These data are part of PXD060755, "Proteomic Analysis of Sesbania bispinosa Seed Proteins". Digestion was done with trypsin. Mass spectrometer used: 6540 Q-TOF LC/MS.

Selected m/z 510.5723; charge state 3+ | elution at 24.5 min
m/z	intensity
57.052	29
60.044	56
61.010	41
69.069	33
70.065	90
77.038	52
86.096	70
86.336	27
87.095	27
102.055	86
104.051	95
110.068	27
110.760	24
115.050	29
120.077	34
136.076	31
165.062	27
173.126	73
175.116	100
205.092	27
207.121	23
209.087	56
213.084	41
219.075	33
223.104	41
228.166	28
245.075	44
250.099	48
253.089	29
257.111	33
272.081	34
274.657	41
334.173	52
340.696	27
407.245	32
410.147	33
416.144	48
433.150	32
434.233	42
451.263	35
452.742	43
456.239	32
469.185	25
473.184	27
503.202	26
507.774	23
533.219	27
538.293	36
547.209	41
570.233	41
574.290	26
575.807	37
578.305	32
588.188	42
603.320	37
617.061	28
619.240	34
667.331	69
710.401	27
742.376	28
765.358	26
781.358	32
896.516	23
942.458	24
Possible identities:
1. SDETVSMIESYLR (prob. 90%)
2. SDETVAM[Oxidation]IESYLR (prob. 5%)
Modified residues: none; Formula: C64H104N16O25S; Calculated monoisotopic mass: 1528.7079 Da; Neutral mass: 1528.695 Da; Stretches of unproven order: S1-T4, V5-S6, M7-I8, Y11-L12
Peak annotations for the first candidate:
| m/z | ion |
|---|---|
| 60.044 | a1 |
| 86.096 | imm. L/I |
| 102.055 | imm. E |
| 104.051 | imm. M |
| 136.076 | imm. Y |
| 175.116 | y1 |
| 334.173 | y5(2+) |
| 433.150 | b4 |
| 434.233 | y3-17 |
| 451.263 | y3 |
| 456.239 | y7(2+) |
| 538.293 | y4 |
| 619.240 | b6 |
| 667.331 | y5 |
| 765.358 | p(2+) |